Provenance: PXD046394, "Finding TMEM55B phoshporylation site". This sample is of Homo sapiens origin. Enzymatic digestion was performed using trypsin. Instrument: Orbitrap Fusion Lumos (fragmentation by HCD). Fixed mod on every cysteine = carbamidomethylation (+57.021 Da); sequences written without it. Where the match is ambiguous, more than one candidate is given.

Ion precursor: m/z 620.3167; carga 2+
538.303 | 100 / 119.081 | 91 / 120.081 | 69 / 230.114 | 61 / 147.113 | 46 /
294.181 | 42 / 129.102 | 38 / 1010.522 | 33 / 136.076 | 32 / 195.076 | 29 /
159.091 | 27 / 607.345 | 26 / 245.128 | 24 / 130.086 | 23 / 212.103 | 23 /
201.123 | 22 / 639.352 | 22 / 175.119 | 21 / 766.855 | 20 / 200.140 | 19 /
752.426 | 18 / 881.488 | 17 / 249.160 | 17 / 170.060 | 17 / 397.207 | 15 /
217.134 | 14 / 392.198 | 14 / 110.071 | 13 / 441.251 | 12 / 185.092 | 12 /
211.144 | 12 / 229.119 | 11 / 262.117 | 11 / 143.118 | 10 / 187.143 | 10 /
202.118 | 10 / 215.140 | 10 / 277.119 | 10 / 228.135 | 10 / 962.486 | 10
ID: ENFEIPIYSK, 65%; else AASEKDYNLTK, 5%; else something unlisted, 30%
More than one sequence is compatible with the scan.
Precursor neutral mass: 1238.619 Da
Marked peaks, assuming the first: imm(F) 120.08, y(1)-18 129.10, y(1)-17 130.09, imm(Y) 136.08, y(1) 147.11, y(3) 397.21, y(5) 607.35